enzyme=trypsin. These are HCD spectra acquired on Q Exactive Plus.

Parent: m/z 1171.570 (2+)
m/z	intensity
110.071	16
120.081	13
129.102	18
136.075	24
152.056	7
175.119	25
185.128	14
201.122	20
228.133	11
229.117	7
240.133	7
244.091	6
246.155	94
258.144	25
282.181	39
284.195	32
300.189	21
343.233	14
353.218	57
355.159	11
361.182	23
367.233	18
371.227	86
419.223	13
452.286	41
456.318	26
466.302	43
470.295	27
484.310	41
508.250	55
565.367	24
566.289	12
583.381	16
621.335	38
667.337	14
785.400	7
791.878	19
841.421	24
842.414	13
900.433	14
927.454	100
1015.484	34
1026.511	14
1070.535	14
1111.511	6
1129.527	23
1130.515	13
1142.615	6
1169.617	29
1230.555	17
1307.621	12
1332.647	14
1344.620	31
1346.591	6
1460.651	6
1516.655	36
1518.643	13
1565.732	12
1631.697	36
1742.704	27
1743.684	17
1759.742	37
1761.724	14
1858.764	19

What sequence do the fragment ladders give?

Precursor m/z 1171.570 at 2+ works out to 2341.125 Da neutral mass.

y ions read from the C-terminal end; the starting point is water plus a proton (19.018):
y1 175.119: +156.101 = R
y2 246.155: +71.036 = A
y3 361.182: +115.027 = D
y4 508.250: +147.068 = F
y5 621.335: +113.085 = L/I
y7 841.421: +220.086 = tentatively G + Y, order unknown
y9 1015.484: +174.063 = maybe S + S
y10 1129.527: +114.043 = N
y12 1344.620: +215.093 = tentatively N + T, or Q + S, order unknown
y14 1516.655: +172.035 = tentatively D + G, order unknown
y15 1631.697: +115.042 = D
y16 1759.742: +128.045 = Q
Intact peptide (MH+) less the final y ion: 582.39 = a gap (residues unknown)

b ions in order from the N-terminus, measured from a proton (1.007):
b2 201.122: +200.115 = tentatively L/I + S, or T + V, order unknown
b3 300.189: +99.067 = V
b4 371.227: +71.038 = A
b5 484.310: +113.083 = L/I
b6 583.381: +99.071 = V

These singly charged ions give only part of the sequence: {200.115}VALVQD{172.035}{215.093}N{174.063}{220.086}LFDAR. L = Leu or Ile.

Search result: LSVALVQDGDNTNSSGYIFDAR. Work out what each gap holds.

200.115 = LS (calculated 200.116)
172.035 = GD (calculated 172.048)
215.093 = NT (calculated 215.091)
174.063 = SS (calculated 174.064)
220.086 = GY (calculated 220.085)
The whole peptide comes to 2341.119 Da, against 2341.125 measured.

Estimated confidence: 99%
Ion assignments:
120.08	imm(F)
136.08	imm(Y)
175.12	y1
185.13	internal AL
201.12	b2
228.13	internal VQ
240.13	internal SVA-H2O
244.09	internal QD
246.16	y2
258.14	internal SVA
282.18	b3-H2O
284.20	internal VAL
300.19	b3
343.23	a4
353.22	b4-H2O
361.18	y3
371.23	b4
456.32	a5
466.30	b5-H2O
484.31	b5
508.25	y4
565.37	b6-H2O
583.38	b6
621.34	y5
841.42	y7
1015.48	y9
1111.51	y10-H2O
1129.53	y10
1230.56	y11
1344.62	y12
1516.66	y14
1631.70	y15
1742.70	y16-NH3
1759.74	y16